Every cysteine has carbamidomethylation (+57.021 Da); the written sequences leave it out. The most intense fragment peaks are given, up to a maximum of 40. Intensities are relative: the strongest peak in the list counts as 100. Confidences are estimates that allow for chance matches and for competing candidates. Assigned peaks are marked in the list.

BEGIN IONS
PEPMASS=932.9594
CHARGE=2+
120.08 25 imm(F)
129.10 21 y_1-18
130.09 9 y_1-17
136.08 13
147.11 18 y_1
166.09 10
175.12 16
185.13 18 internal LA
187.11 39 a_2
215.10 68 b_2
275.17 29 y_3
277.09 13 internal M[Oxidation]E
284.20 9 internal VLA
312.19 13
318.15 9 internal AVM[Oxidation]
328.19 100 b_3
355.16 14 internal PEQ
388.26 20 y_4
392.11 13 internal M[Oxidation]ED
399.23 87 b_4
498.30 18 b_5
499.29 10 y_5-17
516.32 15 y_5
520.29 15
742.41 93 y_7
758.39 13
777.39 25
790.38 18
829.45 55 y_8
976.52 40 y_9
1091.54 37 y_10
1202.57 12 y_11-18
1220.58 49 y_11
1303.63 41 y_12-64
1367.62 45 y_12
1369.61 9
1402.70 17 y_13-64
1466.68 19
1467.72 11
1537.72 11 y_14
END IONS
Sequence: DVLAVM[Oxidation]EDFSPEQLGAK (0.99)
Formula: C81H129N19O29S
Theoretical neutral mass: 1863.8924 Da
Precursor error: +6.3 ppm
Matched intensity: 85%
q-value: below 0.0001

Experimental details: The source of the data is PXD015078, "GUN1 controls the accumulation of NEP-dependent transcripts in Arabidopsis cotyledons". Material from Arabidopsis thaliana was analysed. Sample conditions: strain: Col-0; genotype: wild type; material: seedlings (cotyledons); treatment: lincomycin; time: 6 days after sowing; extract: soluble protein fraction. The proteins had been digested by trypsin. Mass spectrometer used: Q Exactive.